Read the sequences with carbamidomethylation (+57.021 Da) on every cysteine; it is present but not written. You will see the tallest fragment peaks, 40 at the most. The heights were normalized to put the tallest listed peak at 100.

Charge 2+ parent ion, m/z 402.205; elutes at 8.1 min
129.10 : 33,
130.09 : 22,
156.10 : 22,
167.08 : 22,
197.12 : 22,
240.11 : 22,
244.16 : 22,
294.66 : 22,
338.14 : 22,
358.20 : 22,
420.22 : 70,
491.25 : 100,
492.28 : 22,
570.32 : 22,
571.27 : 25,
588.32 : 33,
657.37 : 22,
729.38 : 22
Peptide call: GGTPAGSTR
P(correct): 90%
Runners-up: none found
Chemical formula: C31H54N12O13 | Calculated mass: 802.3933 Da | Backbone bonds with an ion: 3 of 8 | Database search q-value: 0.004 | Protein: Dihydropyrimidinase-related protein 3 (Dpysl3, Q62188) | Location: 512-520 | Precursor neutral mass: 802.395 Da
Peak assignments: y6 2+ at 294.66; y4 at 420.22; y5 at 491.25; y6 at 588.32

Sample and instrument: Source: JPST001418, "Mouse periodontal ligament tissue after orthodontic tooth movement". This one is from Mus musculus. Experimental condition: strain: C57BL/6J; material: periodontal ligament, distal side (tension); treatment: none (contralateral control molar); time: 14 days. Peptides were produced with trypsin as the protease. The measurements were made on TripleTOF 5600.